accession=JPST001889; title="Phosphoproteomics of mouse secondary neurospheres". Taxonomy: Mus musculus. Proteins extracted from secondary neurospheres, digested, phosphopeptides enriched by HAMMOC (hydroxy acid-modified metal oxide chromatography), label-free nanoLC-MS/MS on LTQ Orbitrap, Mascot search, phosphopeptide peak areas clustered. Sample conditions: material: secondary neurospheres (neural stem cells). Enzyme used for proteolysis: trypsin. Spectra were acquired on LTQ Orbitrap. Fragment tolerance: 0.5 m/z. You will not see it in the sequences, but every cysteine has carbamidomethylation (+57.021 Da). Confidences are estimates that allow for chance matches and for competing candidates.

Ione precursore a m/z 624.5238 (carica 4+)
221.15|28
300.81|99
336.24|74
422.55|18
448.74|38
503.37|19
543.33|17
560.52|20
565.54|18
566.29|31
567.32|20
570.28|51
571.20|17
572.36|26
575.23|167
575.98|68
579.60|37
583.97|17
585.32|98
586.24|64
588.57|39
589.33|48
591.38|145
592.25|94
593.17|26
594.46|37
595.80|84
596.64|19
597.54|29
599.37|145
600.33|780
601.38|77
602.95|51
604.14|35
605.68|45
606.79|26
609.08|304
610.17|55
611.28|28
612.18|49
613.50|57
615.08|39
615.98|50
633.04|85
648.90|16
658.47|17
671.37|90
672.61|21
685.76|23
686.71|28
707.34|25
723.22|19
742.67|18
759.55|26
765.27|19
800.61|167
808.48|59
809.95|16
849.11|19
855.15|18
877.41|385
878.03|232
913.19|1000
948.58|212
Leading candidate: YCRPESQEHPEADPGAAPY[Phospho]LK (very strong, 99%)
Modified residues: phosphorylation on Y19 | Error: +1.5 ppm | Bonds covered: 5 of 20 | Measured neutral mass: 2494.066 Da | Order taken from the database: Y1-E11, A12-D13, P14-G15, P18-K21
Ions assigned: b16(2+) = 913.19; y4 = 600.33; b15(2+) = 877.41; b16(3+) = 609.08; b17(2+) = 948.58; b13(2+) = 800.61; y16-H2O(3+) = 591.38; y4(2+) = 300.81; b15(3+) or b9-H2O(2+) = 585.32; y5 = 671.37; b17(3+) = 633.04; y4 M+1 = 601.38; y8(2+) = 448.74; b11(2+) = 707.34